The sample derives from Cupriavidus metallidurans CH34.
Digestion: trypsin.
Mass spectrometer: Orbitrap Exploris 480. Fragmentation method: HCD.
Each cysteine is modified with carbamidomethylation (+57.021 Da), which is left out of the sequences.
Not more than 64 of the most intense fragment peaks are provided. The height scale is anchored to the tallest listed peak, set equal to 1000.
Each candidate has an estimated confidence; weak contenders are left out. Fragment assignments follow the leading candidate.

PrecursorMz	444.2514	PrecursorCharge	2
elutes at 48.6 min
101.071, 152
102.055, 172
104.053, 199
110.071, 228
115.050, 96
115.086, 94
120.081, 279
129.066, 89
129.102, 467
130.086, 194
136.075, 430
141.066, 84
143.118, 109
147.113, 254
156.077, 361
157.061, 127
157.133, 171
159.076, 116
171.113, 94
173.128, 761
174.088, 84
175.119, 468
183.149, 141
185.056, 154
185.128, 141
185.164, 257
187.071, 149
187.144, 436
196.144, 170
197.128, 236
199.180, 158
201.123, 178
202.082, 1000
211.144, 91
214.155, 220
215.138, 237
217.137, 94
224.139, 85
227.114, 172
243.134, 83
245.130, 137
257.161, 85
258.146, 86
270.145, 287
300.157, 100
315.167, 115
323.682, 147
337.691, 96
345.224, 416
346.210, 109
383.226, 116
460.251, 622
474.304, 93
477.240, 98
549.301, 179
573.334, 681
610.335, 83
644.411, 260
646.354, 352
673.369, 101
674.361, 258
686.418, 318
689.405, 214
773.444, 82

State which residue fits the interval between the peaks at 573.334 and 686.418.
With a residue mass of 113.084, leucine or isoleucine (L/I) matches the gap of 113.084.

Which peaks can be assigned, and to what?
175.119	y1 +R
345.224	y3 +AV
460.251	y4 +D
573.334	y5 +I
686.418	y6 +I
202.082	b2 +SN
315.167	b3 +I
257.161	y2-NH3
185.056	b2-NH3
174.088	a2
300.157	internal IDA

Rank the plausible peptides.
SNIIDAVR
Assignment confidence: 0.98
Other possibilities: n/a

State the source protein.
Chromosome partition protein Smc (smc, Q1LNG7), residues 38 to 45.

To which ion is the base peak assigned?
The ion observed at m/z 202.082 is b2. It represents the first 2 residues (SN), charge 1+.

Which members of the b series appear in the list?
b2 and b3.